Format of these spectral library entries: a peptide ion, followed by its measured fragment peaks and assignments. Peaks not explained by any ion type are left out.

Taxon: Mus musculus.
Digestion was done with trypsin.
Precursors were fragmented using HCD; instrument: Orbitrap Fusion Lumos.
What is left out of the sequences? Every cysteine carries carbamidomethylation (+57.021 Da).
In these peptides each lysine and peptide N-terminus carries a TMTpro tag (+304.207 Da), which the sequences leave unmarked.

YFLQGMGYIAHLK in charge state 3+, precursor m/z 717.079
104.053 10 M immonium
110.071 51 H immonium
120.081 45 F immonium
136.076 32 Y immonium
305.215 45 tag ion
351.235 14 y(3)²⁺
386.754 10 y(4)²⁺
451.321 100 y(1)
468.278 21 b(1)
564.405 57 y(2)
615.346 31 b(2)
701.465 29 y(3)
728.433 27 b(3)
772.500 24 y(4)
856.491 26 b(4)
885.584 11 y(5)
913.511 26 b(5)
1044.549 13 b(6)
1101.572 30 b(7)
1264.642 24 b(8)
1448.752 10 b(10)
Reliability: secure